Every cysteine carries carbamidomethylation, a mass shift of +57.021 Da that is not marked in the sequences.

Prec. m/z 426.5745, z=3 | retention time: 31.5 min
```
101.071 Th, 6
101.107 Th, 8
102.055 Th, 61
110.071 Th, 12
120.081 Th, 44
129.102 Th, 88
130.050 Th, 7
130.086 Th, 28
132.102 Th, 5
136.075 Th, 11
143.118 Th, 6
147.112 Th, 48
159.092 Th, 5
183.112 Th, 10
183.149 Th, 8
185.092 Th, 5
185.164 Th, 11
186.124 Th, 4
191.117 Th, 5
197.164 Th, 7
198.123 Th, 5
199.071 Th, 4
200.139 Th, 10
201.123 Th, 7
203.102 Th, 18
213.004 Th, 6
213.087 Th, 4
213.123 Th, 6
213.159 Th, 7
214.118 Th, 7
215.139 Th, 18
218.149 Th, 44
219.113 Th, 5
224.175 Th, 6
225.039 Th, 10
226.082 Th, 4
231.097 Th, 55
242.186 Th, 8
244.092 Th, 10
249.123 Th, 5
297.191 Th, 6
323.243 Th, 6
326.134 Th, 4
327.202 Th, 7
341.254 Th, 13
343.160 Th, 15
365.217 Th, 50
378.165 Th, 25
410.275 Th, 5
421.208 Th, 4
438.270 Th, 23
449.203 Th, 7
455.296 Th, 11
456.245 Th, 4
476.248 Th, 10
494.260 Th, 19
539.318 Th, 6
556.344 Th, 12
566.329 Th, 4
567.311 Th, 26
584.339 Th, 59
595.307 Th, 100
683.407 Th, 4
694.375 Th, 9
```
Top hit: KLVNEVTEFAK, probability 0.99
Mods: none; Calculated monoisotopic mass: 1276.7027 Da; Precursor error: -0.8 ppm; Matched intensity: 85%; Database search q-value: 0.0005; From protein: Albumin (ALB, P02768); Taxon: Homo sapiens; Measured neutral mass: 1276.702 Da; Peptide ends: one end was not made by the enzyme; Order taken from the database: K1-L2
What each peak is:
101.107 a1
102.055 Imm-E
120.081 Imm-F
129.102 y1-18
130.086 y1-17
147.112 y1
183.112 y3(2+)
185.164 int(LV-28)
186.124 int(VN-28)
191.117 int(FA-28)
200.139 y2-18
201.123 y2-17
203.102 int(TE-28)
213.087 int(TE-18)
213.159 int(LV)
214.118 int(VN)
218.149 y2
219.113 int(FA)
224.175 b2-18
226.082 int(NE-18)
231.097 int(TE)
242.186 b2
244.092 int(NE)
323.243 b3-18
327.202 int(LVN)
341.254 b3
343.160 int(VNE)
365.217 y3
378.165 int(TEF)
438.270 b4-17
449.203 int(TEFA)
455.296 b4
456.245 int(LVNE)
476.248 y4-18
494.260 y4
556.344 a5
566.329 b5-18
567.311 b5-17
584.339 b5
595.307 y5
683.407 b6
694.375 y6

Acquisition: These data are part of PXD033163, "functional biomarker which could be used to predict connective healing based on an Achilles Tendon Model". Source species: Homo sapiens. Experimental condition: material: Achilles tendon biopsy; clinical group: acute Achilles tendon rupture; method: C18 nanoLC, Q Exactive HF, data-dependent HCD. Digestion: trypsin. The method of fragmentation was HCD.